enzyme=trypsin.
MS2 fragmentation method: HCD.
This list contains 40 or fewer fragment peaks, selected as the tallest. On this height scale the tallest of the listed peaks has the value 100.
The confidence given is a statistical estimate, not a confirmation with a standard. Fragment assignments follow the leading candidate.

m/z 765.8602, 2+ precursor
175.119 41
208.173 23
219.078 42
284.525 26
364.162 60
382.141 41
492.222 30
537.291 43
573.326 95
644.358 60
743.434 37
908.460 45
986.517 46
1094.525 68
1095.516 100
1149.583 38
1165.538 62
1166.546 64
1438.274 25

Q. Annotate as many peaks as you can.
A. y5 573.326 | y6 644.358 | y7 743.434 | y9 986.517 | y10 1149.583 | b2 219.078 | b3 382.141

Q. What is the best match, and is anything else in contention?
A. SMYYNEVAPTLDK
Confidence: high, 99%

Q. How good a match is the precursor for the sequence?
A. The theoretical value, m/z 765.8609, yields a relative error of -0.9 ppm.

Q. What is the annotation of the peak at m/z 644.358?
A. The peak at m/z 644.358 is y6: the last 6 residues (APTLDK), charge 1+.

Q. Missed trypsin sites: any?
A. Zero missed sites.

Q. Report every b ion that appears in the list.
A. b2 and b3.